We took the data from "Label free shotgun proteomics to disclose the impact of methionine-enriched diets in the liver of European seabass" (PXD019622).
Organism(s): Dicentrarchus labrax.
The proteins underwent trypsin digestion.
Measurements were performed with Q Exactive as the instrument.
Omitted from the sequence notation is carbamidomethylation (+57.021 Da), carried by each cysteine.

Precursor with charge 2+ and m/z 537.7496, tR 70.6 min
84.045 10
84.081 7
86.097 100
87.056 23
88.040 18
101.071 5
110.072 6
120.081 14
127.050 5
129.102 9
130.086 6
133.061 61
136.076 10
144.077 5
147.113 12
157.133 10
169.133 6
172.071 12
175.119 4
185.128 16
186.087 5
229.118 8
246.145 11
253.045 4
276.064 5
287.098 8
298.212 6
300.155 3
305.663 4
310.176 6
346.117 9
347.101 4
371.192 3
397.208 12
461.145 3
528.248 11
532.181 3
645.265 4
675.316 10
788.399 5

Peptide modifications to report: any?
No modifications to list.

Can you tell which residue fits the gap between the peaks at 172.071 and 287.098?
The difference is 115.027, which corresponds to aspartate (D), residue mass 115.027.

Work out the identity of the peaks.
84.08	Imm-K-NH3
86.10	Imm-L/I
87.06	a1
88.04	Imm-D
120.08	Imm-F
129.10	y1-H2O
130.09	y1-NH3
136.08	Imm-Y
144.08	a2
147.11	y1
172.07	b2
229.12	int. DL
287.10	b3
310.18	y2
397.21	y3
528.25	y4
675.32	y5
788.40	y6

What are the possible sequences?
NGDLFMSYK
Confidence: confident, 99%

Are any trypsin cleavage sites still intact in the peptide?
Missed cleavages: none.

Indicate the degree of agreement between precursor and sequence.
theoretical_mz=537.7499; error=-0.5 ppm.

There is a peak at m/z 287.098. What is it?
Ion: b3. m/z: 287.098. Corresponds to the first 3 residues (NGD), charge 1+.